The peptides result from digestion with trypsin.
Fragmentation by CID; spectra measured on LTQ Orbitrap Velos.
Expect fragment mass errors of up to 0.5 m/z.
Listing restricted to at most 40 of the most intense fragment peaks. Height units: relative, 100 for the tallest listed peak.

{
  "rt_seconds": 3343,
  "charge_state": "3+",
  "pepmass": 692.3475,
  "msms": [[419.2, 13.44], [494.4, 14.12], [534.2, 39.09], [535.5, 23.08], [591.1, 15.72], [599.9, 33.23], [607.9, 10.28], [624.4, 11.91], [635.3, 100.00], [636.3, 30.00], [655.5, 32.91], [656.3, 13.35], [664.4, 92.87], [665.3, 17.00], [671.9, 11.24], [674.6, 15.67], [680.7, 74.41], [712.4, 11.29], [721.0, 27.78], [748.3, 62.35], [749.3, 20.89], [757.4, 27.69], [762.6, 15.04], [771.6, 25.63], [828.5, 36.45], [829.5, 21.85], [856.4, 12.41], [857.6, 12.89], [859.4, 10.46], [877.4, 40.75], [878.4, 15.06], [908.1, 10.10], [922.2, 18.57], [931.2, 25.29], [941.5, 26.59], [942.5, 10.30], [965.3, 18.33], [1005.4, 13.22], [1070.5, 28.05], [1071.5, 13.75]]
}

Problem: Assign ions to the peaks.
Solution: 635.3 [y6] | 664.4 [b11^2+] | 748.3 [y7] | 877.4 [y8] | 534.2 [y5] | 828.5 [b7] | 599.9 [b10^2+] | 655.5 [b11-H2O^2+] | 636.3 [y6 13C] | 1070.5 [b9] | 721.0 [b12^2+] | 757.4 [b6] | 941.5 [b8] | 771.6 [b13^2+] | 931.2 [y16^2+] | 829.5 [b7 13C] | 749.3 [y7 13C] | 965.3 [b17^2+] | 878.4 [y8 13C] | 762.6 [b13-H2O^2+] | 494.4 [y9-H2O^2+] | 1071.5 [b9 13C] | 419.2 [y4] | 1005.4 [y9] | 857.6 [b15^2+ or y15-H2O^2+] | 624.4 [y11^2+] | 859.4 [y8-H2O] | 942.5 [b8 13C] | 908.1 [b16^2+]

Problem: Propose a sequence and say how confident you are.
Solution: {"LTEYHLALEQELTDGTNK": "firm"}

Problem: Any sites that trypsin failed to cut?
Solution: No missed sites.

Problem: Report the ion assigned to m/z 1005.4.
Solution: m/z 1005.4 is y9: the last 9 residues (QELTDGTNK), charge 1+.

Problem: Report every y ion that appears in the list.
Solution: y4, y5, y6, y7, y8, y9, y11 and y16.

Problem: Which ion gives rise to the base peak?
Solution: That peak, m/z 635.3, is y6: the last 6 residues (TDGTNK), charge 1+.